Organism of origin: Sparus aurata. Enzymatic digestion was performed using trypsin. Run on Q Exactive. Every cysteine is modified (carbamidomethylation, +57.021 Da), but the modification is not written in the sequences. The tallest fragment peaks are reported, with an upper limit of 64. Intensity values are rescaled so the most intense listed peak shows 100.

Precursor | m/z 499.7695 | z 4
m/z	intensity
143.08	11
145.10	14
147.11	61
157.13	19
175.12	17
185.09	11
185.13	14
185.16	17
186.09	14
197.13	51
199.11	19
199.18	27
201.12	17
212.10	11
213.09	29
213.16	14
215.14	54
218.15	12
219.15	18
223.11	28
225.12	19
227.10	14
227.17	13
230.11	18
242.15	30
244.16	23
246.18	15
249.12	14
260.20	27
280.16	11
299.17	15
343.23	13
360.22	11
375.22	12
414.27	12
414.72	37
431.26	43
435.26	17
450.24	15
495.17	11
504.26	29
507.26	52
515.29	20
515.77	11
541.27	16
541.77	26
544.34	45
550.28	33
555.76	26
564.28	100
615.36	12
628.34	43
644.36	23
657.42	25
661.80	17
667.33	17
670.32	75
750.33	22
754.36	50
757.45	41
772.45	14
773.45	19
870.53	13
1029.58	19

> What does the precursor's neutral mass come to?
1995.049 Da, from (m/z − 1.00728) × 4.

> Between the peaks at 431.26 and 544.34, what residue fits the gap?
gap=113.08; residue=leucine or isoleucine (L/I); residue mass=113.08

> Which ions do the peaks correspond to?
147.11 = y1 +K | 246.18 = y2 +V | 360.22 = y3 +N | 431.26 = y4 +A | 544.34 = y5 +L | 657.42 = y6 +I | 772.45 = y7 +D | 435.26 = y8^2 +P | 414.72 = b7^2 | 450.24 = b8^2 +A | 507.26 = b9^2 +N | 564.28 = b10^2 +N | 670.32 = b12^2 +PD | 555.76 = b10-NH3^2 | 661.80 = b12-NH3^2 | 299.17 = int LAN

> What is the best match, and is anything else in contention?
RAISREDANNPDILANVK
Chance of being right: 0.99

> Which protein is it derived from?
RRM domain-containing protein (A0A671Y6Y4), residues 80 to 97.